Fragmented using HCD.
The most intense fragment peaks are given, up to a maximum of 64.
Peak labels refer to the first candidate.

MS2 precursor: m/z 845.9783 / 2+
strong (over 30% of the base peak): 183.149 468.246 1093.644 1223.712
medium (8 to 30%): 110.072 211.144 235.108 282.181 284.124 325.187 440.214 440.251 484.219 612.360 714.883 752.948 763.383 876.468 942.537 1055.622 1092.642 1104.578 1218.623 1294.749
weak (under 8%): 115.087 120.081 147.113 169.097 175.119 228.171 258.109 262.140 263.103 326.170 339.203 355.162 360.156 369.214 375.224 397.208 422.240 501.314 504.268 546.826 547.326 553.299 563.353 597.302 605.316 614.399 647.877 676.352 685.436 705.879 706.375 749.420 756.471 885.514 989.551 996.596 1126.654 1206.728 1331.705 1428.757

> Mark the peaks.
1223.712 y13, 468.246 b5, 282.181 PLA internal, 942.537 y10, 612.360 y13(2+), 1294.749 y14, 440.251 a5, 284.124 b3, 752.948 y16(2+), 1055.622 y11, 647.877 y14(2+), 756.471 y8, 397.208 b4, 1126.654 y12, 369.214 a4, 685.436 y7, 885.514 y9, 339.203 PALG internal, 501.314 y5, 614.399 y6, 175.119 y1, 258.109 GEA internal, 749.420 b8, 563.353 PLAPAL internal

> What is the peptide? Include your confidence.
GEPLAPALGEAALAALAR
Conf.: 99%
Competing matches: n/a

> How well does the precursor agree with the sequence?
With a calculated m/z of 845.9780, the error comes to +0.4 ppm.

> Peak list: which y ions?
y1, y5, y6, y7, y8, y9, y10, y11, y12, y13, y14 and y16.

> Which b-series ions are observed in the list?
b3, b4, b5 and b8.